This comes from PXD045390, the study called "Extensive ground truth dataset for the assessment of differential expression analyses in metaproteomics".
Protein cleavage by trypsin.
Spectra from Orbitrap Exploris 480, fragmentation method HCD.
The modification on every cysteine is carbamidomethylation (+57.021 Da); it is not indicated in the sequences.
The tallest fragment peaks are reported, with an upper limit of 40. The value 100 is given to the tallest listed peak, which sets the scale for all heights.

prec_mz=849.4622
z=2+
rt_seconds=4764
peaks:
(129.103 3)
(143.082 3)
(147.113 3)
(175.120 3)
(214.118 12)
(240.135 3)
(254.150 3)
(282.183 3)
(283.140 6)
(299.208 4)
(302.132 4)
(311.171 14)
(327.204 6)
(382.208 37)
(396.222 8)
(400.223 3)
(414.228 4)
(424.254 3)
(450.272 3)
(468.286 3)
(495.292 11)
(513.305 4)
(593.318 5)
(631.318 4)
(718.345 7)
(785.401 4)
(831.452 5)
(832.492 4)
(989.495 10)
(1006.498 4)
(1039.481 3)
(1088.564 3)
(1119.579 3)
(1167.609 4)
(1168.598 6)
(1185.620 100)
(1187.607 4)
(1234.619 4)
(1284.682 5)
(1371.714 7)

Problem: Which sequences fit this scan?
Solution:
  AAALSVPVGTLSGGNQQK (99%)

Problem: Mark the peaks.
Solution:
| m/z | ion |
|---|---|
| 147.11 | y1 |
| 631.32 | y6 |
| 718.35 | y7 |
| 989.50 | y10 |
| 1088.56 | y11 |
| 1185.62 | y12 |
| 593.32 | y12++ |
| 1284.68 | y13 |
| 1371.71 | y14 |
| 143.08 | b2 |
| 214.12 | b3 |
| 327.20 | b4 |
| 414.23 | b5 |
| 513.31 | b6 |
| 129.10 | y1-H2O |
| 1167.61 | y12-H2O |
| 1168.60 | y12-NH3 |
| 396.22 | b5-H2O |
| 495.29 | b6-H2O |
| 299.21 | a4 |
| 254.15 | PVG internal |

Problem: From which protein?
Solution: Ribose import ATP-binding protein RbsA 2 (rbsA2, Q1M5X4, Rhizobium johnstonii), residues 403 to 420; it is shared, with other genes numbering 17.

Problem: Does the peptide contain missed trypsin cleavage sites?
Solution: None.

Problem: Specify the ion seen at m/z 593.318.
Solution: The ion at m/z 593.318 is y12++, corresponding to the last 12 residues (PVGTLSGGNQQK), charge 2+.

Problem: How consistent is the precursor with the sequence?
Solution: Against the calculated m/z of 849.4627, the error is -0.6 ppm.